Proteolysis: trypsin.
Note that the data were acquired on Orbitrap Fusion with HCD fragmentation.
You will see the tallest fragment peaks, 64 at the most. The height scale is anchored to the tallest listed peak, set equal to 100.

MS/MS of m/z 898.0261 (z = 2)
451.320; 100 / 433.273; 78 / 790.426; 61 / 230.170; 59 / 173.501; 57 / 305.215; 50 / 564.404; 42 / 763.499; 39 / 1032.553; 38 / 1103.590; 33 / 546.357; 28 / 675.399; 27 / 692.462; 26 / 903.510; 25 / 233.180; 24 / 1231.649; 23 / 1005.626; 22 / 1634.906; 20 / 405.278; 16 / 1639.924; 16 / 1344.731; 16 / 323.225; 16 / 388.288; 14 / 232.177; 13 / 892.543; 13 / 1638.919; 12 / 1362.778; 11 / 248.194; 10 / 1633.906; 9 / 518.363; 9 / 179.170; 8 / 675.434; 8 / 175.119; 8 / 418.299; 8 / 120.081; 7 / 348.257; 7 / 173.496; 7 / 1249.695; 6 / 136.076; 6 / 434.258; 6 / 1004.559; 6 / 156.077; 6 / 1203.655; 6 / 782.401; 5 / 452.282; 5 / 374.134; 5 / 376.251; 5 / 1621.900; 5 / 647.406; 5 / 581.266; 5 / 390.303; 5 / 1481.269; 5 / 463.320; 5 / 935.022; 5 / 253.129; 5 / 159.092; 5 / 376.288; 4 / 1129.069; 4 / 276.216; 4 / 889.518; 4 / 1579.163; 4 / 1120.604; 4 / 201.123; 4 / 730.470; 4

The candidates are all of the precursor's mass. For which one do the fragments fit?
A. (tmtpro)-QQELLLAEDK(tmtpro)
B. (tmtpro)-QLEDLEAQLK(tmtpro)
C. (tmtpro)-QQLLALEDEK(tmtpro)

B. Number of matched b and y ions: 4 for A, 17 for B and 4 for C.

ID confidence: 99%
Ions assigned: whole tag (305.215); a1 (405.278); b1 (433.273); y1 (451.320); a2 (518.363); b2 (546.357); y2 (564.404); a3 (647.406); b3 (675.399); y3-17 (675.434); y3 (692.462); y4 (763.499); b4 (790.426); precursor-17^2 (889.518); y5 (892.543); b5 (903.510); a6 (1004.559); y6 (1005.626); b6 (1032.553); b7 (1103.590); a8 (1203.655); b8 (1231.649); y8 (1249.695); b9 (1344.731); y9 (1362.778)